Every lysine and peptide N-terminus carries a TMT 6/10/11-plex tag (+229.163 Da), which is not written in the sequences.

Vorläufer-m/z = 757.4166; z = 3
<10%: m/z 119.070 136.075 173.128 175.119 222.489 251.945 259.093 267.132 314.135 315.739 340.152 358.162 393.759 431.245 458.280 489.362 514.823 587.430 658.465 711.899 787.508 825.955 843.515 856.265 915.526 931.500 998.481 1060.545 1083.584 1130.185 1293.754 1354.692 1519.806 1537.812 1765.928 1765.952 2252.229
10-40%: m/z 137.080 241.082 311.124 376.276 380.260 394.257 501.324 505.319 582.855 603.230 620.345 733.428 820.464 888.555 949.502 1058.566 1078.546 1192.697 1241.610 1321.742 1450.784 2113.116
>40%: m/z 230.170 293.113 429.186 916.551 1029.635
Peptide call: KAEEIYEESLDEK
Estimated confidence: 99%
Alternatives: -
PTMs: only the fixed ones; Chemical formula: C92[13C]12H167N18[15N]3O34; Monoisotopic mass: 2269.2298 Da; Matched intensity: 66%; Observed mass: 2269.228 Da
Explained peaks:
- immonium Y, 136.075
- intact tag, 230.170
- int(EE-H2O), 241.082
- int(EE), 259.093
- int(YE), 293.113
- int(LDE-H2O), 340.152
- int(LDE), 358.162
- y1, 376.276
- b3^2, 394.257
- y2, 505.319
- b1, 587.430
- y3, 620.345
- b2, 658.465
- y4, 733.428
- b3, 787.508
- y5, 820.464
- b10^2, 825.955
- a4, 888.555
- b4, 916.551
- y6-H2O, 931.500
- y6, 949.502
- b5, 1029.635
- y7-H2O, 1060.545
- y7, 1078.546
- b6, 1192.697
- y8, 1241.610
- a7, 1293.754
- b7, 1321.742
- y9, 1354.692
- b8, 1450.784
- b9-H2O, 1519.806
- b9, 1537.812
- b11, 1765.928

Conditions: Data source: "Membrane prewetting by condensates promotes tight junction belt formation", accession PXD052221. In terms of species, the sample is from Canis lupus familiaris. Conditions of this sample: strain: MDCK-II. Proteins were proteolysed with trypsin. Recorded on Orbitrap Fusion Lumos.